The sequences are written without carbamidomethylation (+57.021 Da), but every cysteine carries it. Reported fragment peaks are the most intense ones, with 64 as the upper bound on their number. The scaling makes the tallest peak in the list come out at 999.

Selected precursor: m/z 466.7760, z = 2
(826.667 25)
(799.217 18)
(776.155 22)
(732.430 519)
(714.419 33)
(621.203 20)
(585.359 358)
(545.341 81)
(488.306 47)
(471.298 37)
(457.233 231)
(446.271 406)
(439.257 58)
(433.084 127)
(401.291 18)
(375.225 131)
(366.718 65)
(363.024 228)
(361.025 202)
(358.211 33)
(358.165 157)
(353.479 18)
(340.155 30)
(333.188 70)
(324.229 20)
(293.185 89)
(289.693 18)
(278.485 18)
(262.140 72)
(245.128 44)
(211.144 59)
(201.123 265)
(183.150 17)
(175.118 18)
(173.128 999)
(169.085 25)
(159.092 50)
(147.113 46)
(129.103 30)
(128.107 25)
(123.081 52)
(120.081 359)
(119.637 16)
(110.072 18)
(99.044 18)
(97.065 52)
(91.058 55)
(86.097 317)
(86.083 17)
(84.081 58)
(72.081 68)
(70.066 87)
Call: SIFPLLDK, confident, 99%
PTMs: none; Formula: C45H73N9O12; Calculated mass: 931.5379 Da; Matched intensity: 64%; Bonds covered: 6 of 7; Measured neutral mass: 931.537 Da; Stretches of unproven order: S1-I2
Fragment ions:
70.07 → immonium P
84.08 → immonium K-NH3
86.10 → immonium L/I
120.08 → immonium F
129.10 → y_1-H2O+
147.11 → y_1+
173.13 → a_2+
183.15 → internal PL-CO
201.12 → b_2+
211.14 → internal PL
245.13 → internal FP
262.14 → y_2+
293.19 → y_5++
324.23 → internal PLL
358.21 → y_6-NH3++
366.72 → y_6++
375.23 → y_3+
439.26 → internal PLLD
471.30 → internal IFPL
488.31 → y_4+
585.36 → y_5+
714.42 → y_6-H2O+
732.43 → y_6+

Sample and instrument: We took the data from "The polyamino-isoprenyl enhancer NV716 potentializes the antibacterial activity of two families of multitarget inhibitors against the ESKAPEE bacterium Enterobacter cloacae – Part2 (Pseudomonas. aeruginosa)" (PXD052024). Species of origin: Pseudomonas aeruginosa BWHPSA046. Experimental condition: strain: PAO1; material: total cell lysate; extract: streptavidin enrichment of desthiobiotin-clicked proteins. Proteins were subjected to digestion with trypsin. Recorded on Q Exactive Plus. Fragment peaks have been charge-reduced to 1+ wherever their charge could be determined.